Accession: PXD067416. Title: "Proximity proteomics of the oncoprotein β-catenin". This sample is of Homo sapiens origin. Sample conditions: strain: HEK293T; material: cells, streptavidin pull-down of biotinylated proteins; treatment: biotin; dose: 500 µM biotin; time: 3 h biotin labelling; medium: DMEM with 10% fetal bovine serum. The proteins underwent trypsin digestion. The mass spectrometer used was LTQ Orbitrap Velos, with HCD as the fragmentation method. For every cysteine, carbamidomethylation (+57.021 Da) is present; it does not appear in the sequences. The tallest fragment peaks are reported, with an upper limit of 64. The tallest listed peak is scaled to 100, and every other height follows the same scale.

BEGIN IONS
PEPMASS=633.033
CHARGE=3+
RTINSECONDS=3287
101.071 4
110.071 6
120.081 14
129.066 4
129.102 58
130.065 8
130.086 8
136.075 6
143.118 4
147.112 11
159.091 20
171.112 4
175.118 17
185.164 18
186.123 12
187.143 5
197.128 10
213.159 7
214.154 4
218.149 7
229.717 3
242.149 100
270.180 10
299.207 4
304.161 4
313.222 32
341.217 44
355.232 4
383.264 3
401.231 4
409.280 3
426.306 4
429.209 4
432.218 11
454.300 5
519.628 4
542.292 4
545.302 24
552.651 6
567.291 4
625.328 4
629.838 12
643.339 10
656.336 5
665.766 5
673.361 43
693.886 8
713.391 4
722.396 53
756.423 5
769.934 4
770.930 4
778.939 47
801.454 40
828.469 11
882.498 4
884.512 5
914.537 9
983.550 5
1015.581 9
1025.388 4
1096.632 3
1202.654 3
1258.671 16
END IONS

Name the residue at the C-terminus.
R, arginine.

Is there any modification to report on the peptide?
None to report.

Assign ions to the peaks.
  175.118 y1 +R
  304.161 y2 +E
  432.218 y3 +Q
  545.302 y4 +L
  673.361 y5 +Q
  801.454 y6 +K
  401.231 y6²⁺
  914.537 y7 +I
  1015.581 y8 +T
  1258.671 y11 +GGE
  629.838 y11²⁺
  693.886 y12²⁺ +K
  722.396 y13²⁺ +G
  778.939 y14²⁺ +I
  828.469 y15²⁺ +V
  552.651 y15³⁺
  129.066 b2 +AG
  242.149 b3 +L
  341.217 b4 +V
  454.300 b5 +I
  882.498 b10
  983.550 b11 +T
  1096.632 b12 +I
  656.336 y5-NH3
  713.391 y13-H2O²⁺
  769.934 y14-H2O²⁺
  101.071 a2
  214.154 a3
  313.222 a4
  426.306 a5
  143.118 internal GL-CO
  171.112 internal GL
  185.164 internal LV-CO
  186.123 internal GK
  213.159 internal LV
  270.180 internal GLV
  299.207 internal IGK
  383.264 internal GLVI

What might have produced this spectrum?
AGLVIGKGGETIKQLQER (0.99)